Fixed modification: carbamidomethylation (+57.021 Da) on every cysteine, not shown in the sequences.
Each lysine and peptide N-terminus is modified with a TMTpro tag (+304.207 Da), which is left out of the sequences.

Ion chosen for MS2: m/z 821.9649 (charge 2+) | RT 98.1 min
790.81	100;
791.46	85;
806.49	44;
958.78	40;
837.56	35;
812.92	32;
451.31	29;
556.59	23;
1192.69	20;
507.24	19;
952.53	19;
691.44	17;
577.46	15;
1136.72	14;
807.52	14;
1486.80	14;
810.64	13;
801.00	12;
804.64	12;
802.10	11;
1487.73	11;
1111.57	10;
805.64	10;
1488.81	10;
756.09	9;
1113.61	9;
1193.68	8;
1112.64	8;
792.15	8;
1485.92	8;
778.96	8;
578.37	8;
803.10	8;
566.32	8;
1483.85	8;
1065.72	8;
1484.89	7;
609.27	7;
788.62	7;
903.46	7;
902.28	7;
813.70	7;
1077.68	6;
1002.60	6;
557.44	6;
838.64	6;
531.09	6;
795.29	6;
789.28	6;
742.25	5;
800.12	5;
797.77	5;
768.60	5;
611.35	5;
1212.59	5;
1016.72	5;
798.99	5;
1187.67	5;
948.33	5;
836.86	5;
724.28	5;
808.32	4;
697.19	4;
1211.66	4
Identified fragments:
| m/z | ion |
|---|---|
| 451.31 | y(1) |
| 566.32 | y(2) |
| 837.56 | y(5) |
| 952.53 | y(6) |
| 1065.72 | y(7) |
| 1136.72 | y(8) |
| 507.24 | b(2) |
| 578.37 | b(3) |
| 691.44 | b(4) |
| 806.49 | b(5) |
| 1077.68 | b(8) |
| 1192.69 | b(9) |
| 812.92 | prec-H2O 2+ |
| 807.52 | b(5) iso1 |
| 838.64 | y(5) iso1 |
| 1193.68 | b(9) iso1 |
Putative IDs: {"SDALN(deam)SAIDK": "99%"}
Mods: deamidation on N5; Monoisotopic mass: 1641.9071 Da; Precursor error: +5.0 ppm; Intensity explained: 33%; From protein: Catenin alpha-1 (CTNNA1, P35221); Measured neutral mass: 1641.915 Da

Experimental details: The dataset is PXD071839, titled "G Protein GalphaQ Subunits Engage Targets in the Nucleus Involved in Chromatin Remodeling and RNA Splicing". The biological material was derived from Homo sapiens. Recorded for this sample: strain: HEK293A; material: cells; extract: streptavidin pulldown of biotinylated proteins; multiplexed conditions: Galphaq(Q209L)-TurboID, Galphaq(wild type)-TurboID, TurboID-CaaX control. The sample was digested using trypsin. MS2 spectra: CID, acquired on Orbitrap Fusion. MS2 resolution: low (0.5 m/z tolerance).